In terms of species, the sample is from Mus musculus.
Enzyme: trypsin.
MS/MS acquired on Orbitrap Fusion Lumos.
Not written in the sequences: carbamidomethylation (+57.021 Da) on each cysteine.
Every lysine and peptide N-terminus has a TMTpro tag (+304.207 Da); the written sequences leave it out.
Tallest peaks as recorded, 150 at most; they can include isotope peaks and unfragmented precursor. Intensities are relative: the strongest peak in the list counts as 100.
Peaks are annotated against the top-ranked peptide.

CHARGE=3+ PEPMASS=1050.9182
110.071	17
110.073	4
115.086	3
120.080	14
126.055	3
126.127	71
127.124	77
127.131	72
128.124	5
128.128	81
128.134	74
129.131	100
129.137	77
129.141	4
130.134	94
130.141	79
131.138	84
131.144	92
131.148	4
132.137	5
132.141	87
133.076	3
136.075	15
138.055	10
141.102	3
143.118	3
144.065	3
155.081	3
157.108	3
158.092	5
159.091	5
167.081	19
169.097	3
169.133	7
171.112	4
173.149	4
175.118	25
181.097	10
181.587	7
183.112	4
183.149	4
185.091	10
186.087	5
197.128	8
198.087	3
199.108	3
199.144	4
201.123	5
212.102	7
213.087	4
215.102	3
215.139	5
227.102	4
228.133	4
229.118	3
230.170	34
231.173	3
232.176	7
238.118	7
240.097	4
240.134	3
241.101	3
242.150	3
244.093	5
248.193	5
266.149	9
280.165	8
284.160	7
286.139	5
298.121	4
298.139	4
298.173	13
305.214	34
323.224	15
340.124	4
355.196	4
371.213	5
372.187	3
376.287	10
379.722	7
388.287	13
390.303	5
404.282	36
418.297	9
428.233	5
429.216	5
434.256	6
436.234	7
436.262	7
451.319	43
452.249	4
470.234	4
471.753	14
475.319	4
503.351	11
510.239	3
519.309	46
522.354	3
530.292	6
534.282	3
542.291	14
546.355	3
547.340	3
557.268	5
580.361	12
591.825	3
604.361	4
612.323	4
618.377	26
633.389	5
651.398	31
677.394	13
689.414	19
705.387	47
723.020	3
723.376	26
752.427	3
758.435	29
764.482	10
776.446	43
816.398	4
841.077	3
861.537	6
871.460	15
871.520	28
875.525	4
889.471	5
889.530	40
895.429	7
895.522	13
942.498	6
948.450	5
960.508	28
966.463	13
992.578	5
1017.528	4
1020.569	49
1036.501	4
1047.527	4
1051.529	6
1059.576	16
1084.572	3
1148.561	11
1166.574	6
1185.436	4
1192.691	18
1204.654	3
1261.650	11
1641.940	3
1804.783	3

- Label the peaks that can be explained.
  y1 +K 451.32, y2 +E 580.36, y3 +A 651.40, y4 +I 764.48, y5 +M 895.52, y8 +PTV 1192.69, b1 +V 404.28, b2 +V 503.35, b3 +D 618.38, b4 +A 689.41, b5 +S 776.45, b6 +I 889.53, b7 +M 1020.57, b9 +PS 1204.65, y3-H2O 633.39, b5-H2O 758.44, b6-H2O 871.52, a1 376.29, a6 861.54, a7 992.58, internal PSV-H2O 266.15, internal PSV 284.16, internal VDA 286.14, internal SGNL 372.19, internal SIMP 429.22, cleaved tag 305.21, reporter ion 126.13, reporter ion 127.12, reporter ion 127.13, reporter ion 128.12, reporter ion 128.13, reporter ion 128.13, reporter ion 129.13, reporter ion 129.14, reporter ion 129.14, reporter ion 130.13, reporter ion 130.14, reporter ion 131.14, reporter ion 131.14, reporter ion 131.15, reporter ion 132.14, reporter ion 132.14

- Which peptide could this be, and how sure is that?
  VVDASIMPSVVSGNLNAPTVMIAEK (confidence 99%)

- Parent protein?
  Choline dehydrogenase, mitochondrial (Chdh, Q8BJ64), residues 544 to 568.

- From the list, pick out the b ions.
  b1, b2, b3, b4, b5, b6, b7 and b9.

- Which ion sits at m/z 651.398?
  Ion y3 is the peak at m/z 651.398: the last 3 residues (AEK), charge 1+.

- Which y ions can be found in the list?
  y1, y2, y3, y4, y5 and y8.